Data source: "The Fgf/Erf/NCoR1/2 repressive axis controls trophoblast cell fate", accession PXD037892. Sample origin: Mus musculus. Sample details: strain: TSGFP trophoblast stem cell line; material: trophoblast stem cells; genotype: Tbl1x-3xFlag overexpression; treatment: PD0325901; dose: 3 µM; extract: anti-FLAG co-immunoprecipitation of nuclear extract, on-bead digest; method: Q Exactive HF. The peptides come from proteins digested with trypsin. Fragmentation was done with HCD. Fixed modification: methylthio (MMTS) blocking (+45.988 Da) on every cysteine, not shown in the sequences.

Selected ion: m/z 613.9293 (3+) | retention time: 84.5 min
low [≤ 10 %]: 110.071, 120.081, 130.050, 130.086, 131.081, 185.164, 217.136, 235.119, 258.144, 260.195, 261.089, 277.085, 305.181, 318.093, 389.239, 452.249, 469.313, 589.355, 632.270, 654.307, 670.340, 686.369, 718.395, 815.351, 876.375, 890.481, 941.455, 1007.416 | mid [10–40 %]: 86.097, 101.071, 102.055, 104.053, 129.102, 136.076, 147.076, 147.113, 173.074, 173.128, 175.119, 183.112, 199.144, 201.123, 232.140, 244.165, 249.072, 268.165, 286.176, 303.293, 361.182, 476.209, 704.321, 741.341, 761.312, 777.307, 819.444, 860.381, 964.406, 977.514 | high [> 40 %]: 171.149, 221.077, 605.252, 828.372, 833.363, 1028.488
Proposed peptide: KNEEMEVM(+15.99)EVEDEGR
ID confidence: 0.60
Runners-up: KNEEM(+15.99)EVMEVEDEGR (confidence 0.40)
The site of the modification is ambiguous.
Observed mass: 1838.766 Da
Assignments (first sequence):
mz,ion
102.055,E immonium
104.053,M immonium
175.119,y1+
232.140,y2+
361.182,y3+
476.209,y4+
605.252,y5+
632.270,b5+
704.321,y6+
761.312,b6+
815.351,y7-H2O+
833.363,y7+
860.381,b7+
1007.416,b8+
Probable second peptide in the scan: VVSISSSDFSAK/2 at m/z 613.82, with y1+ 147.113, b2+ 199.144, b3+ 286.176, y3+ 305.181, y4+ 452.249, y6+ 654.307, y7+ 741.341, y8+ 828.372, y9+ 941.455, y10+ 1028.488